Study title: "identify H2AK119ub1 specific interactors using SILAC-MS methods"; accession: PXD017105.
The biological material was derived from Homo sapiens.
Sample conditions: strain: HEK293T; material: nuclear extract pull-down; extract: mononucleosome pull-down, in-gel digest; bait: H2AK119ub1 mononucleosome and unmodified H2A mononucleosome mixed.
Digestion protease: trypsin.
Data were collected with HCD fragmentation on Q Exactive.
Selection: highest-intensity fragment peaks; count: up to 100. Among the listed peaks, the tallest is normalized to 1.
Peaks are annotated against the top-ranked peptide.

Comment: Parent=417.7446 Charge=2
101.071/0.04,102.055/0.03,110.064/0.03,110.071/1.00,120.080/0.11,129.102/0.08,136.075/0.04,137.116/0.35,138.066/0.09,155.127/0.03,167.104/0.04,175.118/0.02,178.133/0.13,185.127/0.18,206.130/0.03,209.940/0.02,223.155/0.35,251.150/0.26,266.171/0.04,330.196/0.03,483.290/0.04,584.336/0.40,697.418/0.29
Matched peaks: 110.071 H immonium | 584.336 y5 | 223.155 a2 | 697.418 y6 | 251.150 b2 | 185.127 y1 | 101.071 Q immonium | 483.290 y4
ID: HLTAQVR(+10) [confident]
Elemental formula: C29[13C]6H61N9[15N]4O10 | Intensity explained: 71% | Protein match: Nuclear mitotic apparatus protein 1 (NUMA1, Q14980) | Protein positions: 1675-1681 | Taxon: Homo sapiens | Precursor neutral mass: 833.475 Da